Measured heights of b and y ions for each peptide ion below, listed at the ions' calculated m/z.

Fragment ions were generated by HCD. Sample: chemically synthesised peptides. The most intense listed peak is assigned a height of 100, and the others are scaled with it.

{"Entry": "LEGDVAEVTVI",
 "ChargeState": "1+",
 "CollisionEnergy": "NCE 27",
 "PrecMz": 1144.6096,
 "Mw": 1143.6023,
 "ms2": {"243.134": [9.9, "b2"],"300.155": [28.4, "b3"],"415.182": [42.0, "b4"],"514.251": [59.3, "b5"],"585.288": [45.7, "b6"],"714.330": [100.0, "b7"],"813.399": [85.2, "b8"],"914.447": [51.9, "b9"],"1013.515": [22.2, "b10"]}}

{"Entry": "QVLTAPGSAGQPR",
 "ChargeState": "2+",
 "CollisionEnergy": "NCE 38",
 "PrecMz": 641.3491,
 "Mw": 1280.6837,
 "ms2": {"175.119": [2.0, "y1"],"228.134": [19.0, "b2"],"272.172": [8.0, "y2"],"341.218": [6.0, "b3"],"385.201": [9.0, "y8^2"],"400.230": [1.0, "y3"],"442.266": [2.0, "b4"],"457.252": [4.0, "y4"],"528.289": [4.0, "y5"],"615.321": [4.0, "y6"],"672.342": [11.0, "y7"],"769.395": [100.0, "y8"],"840.432": [22.0, "y9"],"941.480": [33.0, "y10"],"1054.564": [32.0, "y11"],"1153.632": [1.0, "y12"]}}

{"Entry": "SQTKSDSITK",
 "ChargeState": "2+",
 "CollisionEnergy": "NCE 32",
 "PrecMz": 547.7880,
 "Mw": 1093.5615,
 "ms2": {"147.113": [44.0, "y1"],"216.098": [75.0, "b2"],"248.160": [62.0, "y2"],"317.146": [16.0, "b3"],"361.245": [3.0, "y3"],"367.669": [2.0, "b7^2"],"389.719": [4.0, "y7^2"],"440.243": [19.0, "y8^2"],"445.241": [2.0, "b4"],"448.277": [26.0, "y4"],"474.735": [3.0, "b9^2"],"504.272": [4.0, "y9^2"],"532.273": [5.0, "b5"],"563.304": [10.0, "y5"],"647.299": [14.0, "b6"],"650.336": [61.0, "y6"],"734.332": [13.0, "b7"],"778.430": [39.0, "y7"],"847.416": [13.0, "b8"],"879.478": [100.0, "y8"],"948.463": [6.0, "b9"]}}

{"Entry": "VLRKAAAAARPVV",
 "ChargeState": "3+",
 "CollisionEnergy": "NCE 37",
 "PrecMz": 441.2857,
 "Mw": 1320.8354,
 "ms2": {"118.086": [15.0, "y1"],"213.160": [6.0, "b2"],"217.155": [3.0, "y2"],"249.182": [1.0, "b4^2"],"284.700": [25.0, "b5^2"],"314.207": [24.0, "y3"],"320.219": [13.0, "b6^2"],"355.737": [4.0, "b7^2"],"369.261": [11.0, "b3"],"391.256": [3.0, "b8^2"],"426.774": [1.0, "b9^2"],"470.309": [12.0, "y4"],"477.298": [1.0, "y10^2"],"497.356": [18.0, "b4"],"504.825": [11.0, "b10^2"],"541.346": [50.0, "y5"],"553.351": [7.0, "b11^2"],"555.349": [12.0, "y11^2"],"568.393": [16.0, "b5"],"602.885": [3.0, "b12^2"],"611.891": [39.0, "y12^2"],"612.383": [100.0, "y6"],"639.430": [11.0, "b6"],"683.420": [39.0, "y7"],"710.467": [4.0, "b7"],"754.457": [14.0, "y8"],"825.494": [5.0, "y9"],"953.589": [3.0, "y10"]}}

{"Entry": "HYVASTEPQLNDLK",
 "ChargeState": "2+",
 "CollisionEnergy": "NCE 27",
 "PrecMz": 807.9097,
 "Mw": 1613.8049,
 "ms2": {"147.113": [6.0, "y1"],"260.197": [17.0, "y2"],"301.130": [100.0, "b2"],"375.224": [4.0, "y3"],"400.198": [32.0, "b3"],"471.235": [19.0, "b4"],"489.267": [9.0, "y4"],"507.238": [1.0, "b9^2"],"558.267": [7.0, "b5"],"563.780": [1.0, "b10^2"],"602.351": [5.0, "y5"],"659.315": [4.0, "b6"],"678.315": [3.0, "b12^2"],"739.380": [3.0, "y13^2"],"788.357": [25.0, "b7"],"827.462": [43.0, "y7"],"885.410": [1.0, "b8"],"956.505": [8.0, "y8"],"1013.469": [5.0, "b9"],"1057.552": [13.0, "y9"],"1126.553": [5.0, "b10"],"1144.584": [26.0, "y10"],"1215.622": [48.0, "y11"],"1240.596": [2.0, "b11"],"1314.690": [73.0, "y12"],"1355.623": [12.0, "b12"],"1468.707": [4.0, "b13"],"1477.753": [17.0, "y13"]}}

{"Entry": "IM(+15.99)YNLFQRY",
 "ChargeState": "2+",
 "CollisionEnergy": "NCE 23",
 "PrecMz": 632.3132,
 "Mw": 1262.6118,
 "ms2": {"261.127": [41.0, "b2"],"338.182": [12.0, "y2"],"424.190": [9.0, "b3"],"466.241": [13.0, "y3"],"502.253": [2.0, "y7^2"],"538.233": [9.0, "b4"],"541.776": [21.0, "b8^2"],"575.771": [19.0, "y8^2"],"613.309": [31.0, "y4"],"651.317": [11.0, "b5"],"726.393": [13.0, "y5"],"798.385": [4.0, "b6"],"840.436": [22.0, "y6"],"926.444": [4.0, "b7"],"1003.500": [100.0, "y7"],"1150.535": [9.0, "y8"]}}

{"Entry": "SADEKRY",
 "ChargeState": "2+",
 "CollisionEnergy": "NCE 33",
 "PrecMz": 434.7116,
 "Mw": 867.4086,
 "ms2": {"159.076": [37.0, "b2"],"182.081": [14.0, "y1"],"274.103": [14.0, "b3"],"298.164": [14.0, "y4^2"],"338.182": [12.0, "y2"],"344.175": [6.0, "b6^2"],"355.677": [24.0, "y5^2"],"391.196": [29.0, "y6^2"],"466.277": [45.0, "y3"],"595.320": [46.0, "y4"],"710.347": [100.0, "y5"],"781.384": [12.0, "y6"]}}

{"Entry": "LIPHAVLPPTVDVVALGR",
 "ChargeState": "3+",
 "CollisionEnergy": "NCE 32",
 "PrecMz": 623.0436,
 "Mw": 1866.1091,
 "ms2": {"175.119": [14.0, "y1"],"227.175": [16.0, "b2"],"232.140": [16.0, "y2"],"316.200": [1.0, "b6^2"],"324.228": [2.0, "b3"],"345.224": [22.0, "y3"],"372.742": [2.0, "b7^2"],"414.751": [1.0, "y8^2"],"416.262": [68.0, "y4"],"421.268": [22.0, "b8^2"],"461.287": [3.0, "b4"],"469.795": [2.0, "b9^2"],"513.801": [9.0, "y10^2"],"515.330": [100.0, "y5"],"520.319": [7.0, "b10^2"],"532.324": [10.0, "b5"],"562.327": [46.0, "y11^2"],"614.398": [41.0, "y6"],"618.869": [4.0, "y12^2"],"627.366": [9.0, "b12^2"],"631.393": [47.0, "b6"],"676.900": [1.0, "b13^2"],"726.435": [2.0, "b14^2"],"729.425": [87.0, "y7"],"744.477": [88.0, "b7"],"828.494": [27.0, "y8"],"841.529": [6.0, "b8"],"929.541": [16.0, "y9"],"1026.594": [23.0, "y10"],"1039.630": [6.0, "b10"],"1123.647": [6.0, "y11"],"1253.725": [5.0, "b12"]}}

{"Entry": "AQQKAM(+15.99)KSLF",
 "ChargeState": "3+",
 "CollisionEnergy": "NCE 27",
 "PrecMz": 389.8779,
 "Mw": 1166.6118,
 "ms2": {"166.086": [100.0, "y1"],"200.103": [51.8, "b2"],"279.170": [19.6, "y2"],"328.162": [5.4, "b3"],"366.202": [12.5, "y3"],"420.736": [32.2, "y7^2"],"445.232": [5.4, "b8^2"],"456.257": [1.8, "b4"],"484.765": [50.0, "y8^2"],"494.297": [16.1, "y4"],"501.774": [1.8, "b9^2"],"548.795": [14.3, "y9^2"],"641.333": [8.9, "y5"],"674.329": [1.8, "b6"],"712.370": [19.6, "y6"],"840.465": [5.4, "y7"]}}

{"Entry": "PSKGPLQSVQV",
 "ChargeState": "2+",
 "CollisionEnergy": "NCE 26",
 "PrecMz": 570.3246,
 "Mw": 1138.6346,
 "ms2": {"185.092": [7.1, "b2"],"246.145": [78.6, "y2"],"313.187": [14.3, "b3"],"398.222": [7.1, "b8^2"],"432.245": [7.1, "y4"],"447.756": [21.4, "b9^2"],"511.785": [78.6, "b10^2"],"560.304": [7.1, "y5"],"580.345": [28.6, "b6"],"708.404": [57.1, "b7"],"795.436": [14.3, "b8"],"827.462": [7.1, "y8"],"894.504": [100.0, "b9"],"955.557": [7.1, "y9"],"1022.563": [7.1, "b10"],"1042.589": [14.3, "y10"]}}

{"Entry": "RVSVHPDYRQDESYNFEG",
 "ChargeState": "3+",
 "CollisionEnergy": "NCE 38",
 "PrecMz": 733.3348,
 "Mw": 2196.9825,
 "ms2": {"205.082": [6.5, "y2"],"256.177": [4.3, "b2"],"290.172": [13.0, "b5^2"],"343.209": [10.9, "b3"],"352.150": [2.2, "y3"],"396.212": [15.2, "b7^2"],"442.277": [52.2, "b4"],"477.743": [2.2, "b8^2"],"555.794": [15.2, "b9^2"],"579.336": [89.1, "b5"],"619.823": [6.5, "b10^2"],"677.337": [73.9, "b11^2"],"741.858": [34.8, "b12^2"],"785.374": [41.3, "b13^2"],"791.416": [100.0, "b7"],"866.906": [21.7, "b14^2"],"923.927": [76.1, "b15^2"]}}

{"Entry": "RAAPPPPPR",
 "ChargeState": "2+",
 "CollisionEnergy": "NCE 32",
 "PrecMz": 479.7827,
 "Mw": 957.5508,
 "ms2": {"175.119": [63.0, "y1"],"198.621": [27.0, "b4^2"],"228.146": [11.0, "b2"],"247.148": [100.0, "b5^2"],"272.172": [10.0, "y2"],"295.674": [60.0, "b6^2"],"299.183": [71.0, "b3"],"330.695": [44.0, "y6^2"],"344.200": [5.0, "b7^2"],"369.224": [15.0, "y3"],"396.235": [69.0, "b4"],"466.277": [26.0, "y4"],"493.288": [24.0, "b5"],"563.330": [44.0, "y5"],"590.341": [40.0, "b6"],"660.383": [85.0, "y6"],"687.394": [7.0, "b7"],"731.420": [44.0, "y7"],"784.446": [20.0, "b8"],"802.457": [90.0, "y8"]}}